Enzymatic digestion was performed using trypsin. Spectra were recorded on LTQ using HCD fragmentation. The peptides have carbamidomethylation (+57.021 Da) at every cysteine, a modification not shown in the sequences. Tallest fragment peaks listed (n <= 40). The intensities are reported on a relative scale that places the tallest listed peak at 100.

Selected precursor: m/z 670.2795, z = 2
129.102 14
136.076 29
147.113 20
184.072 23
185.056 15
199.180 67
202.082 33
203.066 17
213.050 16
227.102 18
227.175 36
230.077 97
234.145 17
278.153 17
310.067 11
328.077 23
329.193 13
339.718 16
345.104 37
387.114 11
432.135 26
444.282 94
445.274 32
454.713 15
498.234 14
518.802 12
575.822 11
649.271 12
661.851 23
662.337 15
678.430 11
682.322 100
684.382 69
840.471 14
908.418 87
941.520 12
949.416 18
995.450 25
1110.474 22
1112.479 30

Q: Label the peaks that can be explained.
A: y1 at 147.113; y2 at 278.153; y4 at 498.234; y6 at 682.322; y8 at 908.418; y8^2 at 454.713; y9 at 995.450; y10 at 1110.474; b2 at 230.077; b3 at 345.104; b4 at 432.135; y1-H2O at 129.102; b2-NH3 at 213.050; b3-NH3 at 328.077; a2 at 202.082; int(DS-H2O) at 185.056; int(DS) at 203.066; int(PE) at 227.102; Imm-Y at 136.076

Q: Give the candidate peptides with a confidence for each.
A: NDDSPEPSGYMK
Match probability: 99%

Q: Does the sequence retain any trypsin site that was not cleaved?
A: No site was missed.